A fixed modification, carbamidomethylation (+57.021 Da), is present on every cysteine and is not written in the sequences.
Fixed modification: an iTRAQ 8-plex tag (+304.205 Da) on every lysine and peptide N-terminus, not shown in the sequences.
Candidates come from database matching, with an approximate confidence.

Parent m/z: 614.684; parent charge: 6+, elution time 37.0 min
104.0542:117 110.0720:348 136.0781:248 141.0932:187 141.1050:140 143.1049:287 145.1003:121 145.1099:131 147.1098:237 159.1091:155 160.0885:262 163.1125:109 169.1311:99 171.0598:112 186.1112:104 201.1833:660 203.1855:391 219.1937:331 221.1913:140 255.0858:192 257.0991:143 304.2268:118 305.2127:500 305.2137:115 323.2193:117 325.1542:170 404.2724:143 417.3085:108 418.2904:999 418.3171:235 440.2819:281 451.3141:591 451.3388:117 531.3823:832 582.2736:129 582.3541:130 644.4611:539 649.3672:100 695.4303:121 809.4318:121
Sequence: LILPVGPAGGNQMLEQYDKLQDGSVK (60%); none of these (40%)
Peak identities: {"y1+ +K": 451.3141, "b1+ +L": 418.2904, "b2+ +I": 531.3823, "b3+ +L": 644.4611, "immonium M": 104.0542, "immonium Y": 136.0781, "cleaved tag": 305.2127}

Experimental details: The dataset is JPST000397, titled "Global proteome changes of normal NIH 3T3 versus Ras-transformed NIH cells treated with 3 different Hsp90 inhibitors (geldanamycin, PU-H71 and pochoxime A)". The sample was obtained from Mus musculus. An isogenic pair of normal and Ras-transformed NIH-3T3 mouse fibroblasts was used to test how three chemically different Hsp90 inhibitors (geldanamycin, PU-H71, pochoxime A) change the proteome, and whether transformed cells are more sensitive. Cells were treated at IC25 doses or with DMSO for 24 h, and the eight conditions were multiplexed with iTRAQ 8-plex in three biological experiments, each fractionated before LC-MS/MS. Conditions of this sample: material: cultured fibroblast cells; time: 24 h treatment; medium: DMEM with 10% fetal bovine serum; mixed in run: normal NIH-3T3 and Ras-transformed NIH-3T3 cells treated with vehicle (DMSO), geldanamycin, PU-H71 or pochoxime A. The proteins underwent trypsin digestion. The spectra were recorded on TripleTOF 5600.